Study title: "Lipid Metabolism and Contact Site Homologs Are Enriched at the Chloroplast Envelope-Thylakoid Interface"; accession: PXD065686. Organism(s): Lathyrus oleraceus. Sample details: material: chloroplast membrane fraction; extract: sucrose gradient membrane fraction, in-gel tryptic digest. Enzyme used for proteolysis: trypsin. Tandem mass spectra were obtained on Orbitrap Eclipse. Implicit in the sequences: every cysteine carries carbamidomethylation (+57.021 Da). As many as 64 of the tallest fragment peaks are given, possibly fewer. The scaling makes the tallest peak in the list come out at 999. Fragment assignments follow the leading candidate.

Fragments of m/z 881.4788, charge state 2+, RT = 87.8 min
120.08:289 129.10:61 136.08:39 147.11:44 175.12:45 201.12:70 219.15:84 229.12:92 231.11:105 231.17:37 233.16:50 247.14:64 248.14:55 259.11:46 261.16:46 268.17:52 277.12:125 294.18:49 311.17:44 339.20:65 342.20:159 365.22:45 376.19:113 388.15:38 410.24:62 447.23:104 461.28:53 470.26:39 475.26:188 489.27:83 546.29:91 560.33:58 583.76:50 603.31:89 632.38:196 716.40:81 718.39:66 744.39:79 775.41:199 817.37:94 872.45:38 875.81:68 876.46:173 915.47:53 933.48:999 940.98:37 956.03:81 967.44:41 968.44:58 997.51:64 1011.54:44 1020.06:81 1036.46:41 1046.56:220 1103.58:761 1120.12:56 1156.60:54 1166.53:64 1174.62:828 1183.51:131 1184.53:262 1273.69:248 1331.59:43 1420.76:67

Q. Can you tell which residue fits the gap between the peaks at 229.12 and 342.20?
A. Gap: 113.08 | Match: leucine or isoleucine (L/I) | Residue mass: 113.08

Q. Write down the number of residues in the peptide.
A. The peptide has 19 residues.

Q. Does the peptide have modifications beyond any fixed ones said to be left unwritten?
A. None to report.

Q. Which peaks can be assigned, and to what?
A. 175.12 (y1 +R), 447.23 (y5), 718.39 (y8 +GTI), 775.41 (y9 +G), 876.46 (y10 +T), 933.48 (y11 +G), 1046.56 (y12 +I), 1103.58 (y13 +G), 1174.62 (y14 +A), 1273.69 (y15 +V), 1420.76 (y16 +F), 229.12 (b2 +ID), 342.20 (b3 +I), 489.27 (b4 +F), 716.40 (b7 +VAG), 915.47 (y11-H2O), 201.12 (a2), 461.28 (a4), 219.15 (int FV-CO), 233.16 (int IF-CO), 247.14 (int FV), 261.16 (int IF), 376.19 (int DIF), 475.26 (int DIFV), 120.08 (F immonium)

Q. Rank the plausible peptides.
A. {"IDIFVAGIGTGGTISGAGR": "99%"}

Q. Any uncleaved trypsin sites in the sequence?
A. No missed sites.

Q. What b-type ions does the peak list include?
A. b2, b3, b4 and b7.

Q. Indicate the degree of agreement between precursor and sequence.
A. With a calculated m/z of 881.4783, the error comes to +0.5 ppm.

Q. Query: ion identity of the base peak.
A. The ion y11 accounts for m/z 933.48: the last 11 residues (GTGGTISGAGR), charge 1+.